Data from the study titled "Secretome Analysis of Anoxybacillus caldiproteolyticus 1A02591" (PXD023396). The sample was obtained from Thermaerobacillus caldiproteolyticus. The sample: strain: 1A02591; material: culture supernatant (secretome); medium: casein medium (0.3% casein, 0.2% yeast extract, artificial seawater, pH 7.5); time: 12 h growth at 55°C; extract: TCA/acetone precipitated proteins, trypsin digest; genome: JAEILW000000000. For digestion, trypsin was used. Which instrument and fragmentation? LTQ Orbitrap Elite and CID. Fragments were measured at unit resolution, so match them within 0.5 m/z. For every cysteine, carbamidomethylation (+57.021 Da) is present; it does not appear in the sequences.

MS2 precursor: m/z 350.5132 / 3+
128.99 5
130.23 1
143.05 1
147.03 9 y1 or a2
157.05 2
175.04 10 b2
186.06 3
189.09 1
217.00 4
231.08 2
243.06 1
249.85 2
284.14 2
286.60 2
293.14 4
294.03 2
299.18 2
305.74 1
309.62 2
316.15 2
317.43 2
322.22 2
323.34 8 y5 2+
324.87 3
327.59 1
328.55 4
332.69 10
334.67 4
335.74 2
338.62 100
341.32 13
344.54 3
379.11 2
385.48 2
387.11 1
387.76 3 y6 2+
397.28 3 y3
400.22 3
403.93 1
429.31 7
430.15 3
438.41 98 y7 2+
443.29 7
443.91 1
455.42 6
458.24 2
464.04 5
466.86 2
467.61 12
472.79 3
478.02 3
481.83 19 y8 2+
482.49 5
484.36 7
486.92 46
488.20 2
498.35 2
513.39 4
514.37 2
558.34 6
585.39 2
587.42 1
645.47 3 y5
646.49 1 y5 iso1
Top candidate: SSTEFTLHK (confident, 99%)
Modified residues: none
Molecular formula: C46H72N12O16
Calculated mass: 1048.5189 Da
Species: Thermaerobacillus caldiproteolyticus
Measured neutral mass: 1048.518 Da